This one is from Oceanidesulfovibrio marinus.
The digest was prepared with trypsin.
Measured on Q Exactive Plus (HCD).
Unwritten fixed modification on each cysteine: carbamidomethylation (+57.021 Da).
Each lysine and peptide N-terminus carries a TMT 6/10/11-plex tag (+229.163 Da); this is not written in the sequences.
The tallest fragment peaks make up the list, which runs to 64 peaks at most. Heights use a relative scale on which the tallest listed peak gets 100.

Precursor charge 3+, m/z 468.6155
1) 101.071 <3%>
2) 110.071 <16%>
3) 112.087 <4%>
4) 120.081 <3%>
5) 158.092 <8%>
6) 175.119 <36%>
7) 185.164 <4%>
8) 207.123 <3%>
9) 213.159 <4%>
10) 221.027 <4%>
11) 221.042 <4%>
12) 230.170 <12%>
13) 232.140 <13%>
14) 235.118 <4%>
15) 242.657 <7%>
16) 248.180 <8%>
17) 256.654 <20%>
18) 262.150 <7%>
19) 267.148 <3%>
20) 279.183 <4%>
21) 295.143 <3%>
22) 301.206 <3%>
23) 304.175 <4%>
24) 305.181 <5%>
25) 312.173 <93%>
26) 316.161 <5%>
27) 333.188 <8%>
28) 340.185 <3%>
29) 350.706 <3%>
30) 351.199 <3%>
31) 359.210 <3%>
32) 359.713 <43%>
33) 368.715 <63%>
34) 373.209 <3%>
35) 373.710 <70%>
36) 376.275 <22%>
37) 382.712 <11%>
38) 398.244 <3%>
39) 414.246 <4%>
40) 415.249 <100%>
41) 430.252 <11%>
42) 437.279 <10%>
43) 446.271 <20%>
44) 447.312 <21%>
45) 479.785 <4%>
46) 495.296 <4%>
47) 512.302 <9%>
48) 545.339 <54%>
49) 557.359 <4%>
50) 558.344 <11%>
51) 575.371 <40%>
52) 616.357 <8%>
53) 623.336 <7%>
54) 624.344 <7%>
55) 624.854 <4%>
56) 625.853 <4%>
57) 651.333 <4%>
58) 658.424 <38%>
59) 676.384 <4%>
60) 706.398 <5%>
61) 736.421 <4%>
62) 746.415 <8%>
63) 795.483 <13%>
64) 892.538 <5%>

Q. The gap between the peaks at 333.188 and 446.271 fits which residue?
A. The gap amounts to 113.083; the matching residue is leucine or isoleucine (L/I) at residue mass 113.084.

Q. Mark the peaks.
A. {"175.12": "y_1", "232.14": "y_2", "333.19": "y_3", "446.27": "y_4", "545.34": "y_5", "658.42": "y_6", "795.48": "y_7", "398.24": "y_7++", "892.54": "y_8", "495.30": "y_9++", "301.21": "b_1", "415.25": "b_2", "512.30": "b_3", "746.42": "b_5", "373.71": "b_5++", "430.25": "b_6++", "479.79": "b_7++", "158.09": "y_1-NH3", "316.16": "y_3-NH3", "185.16": "internal IV-CO", "207.12": "internal PH-CO", "213.16": "internal IV", "235.12": "internal PH", "110.07": "H immonium", "112.09": "R-NH3 immonium", "230.17": "tag ion"}

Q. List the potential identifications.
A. {"ANPPHIVLTGR": 0.99}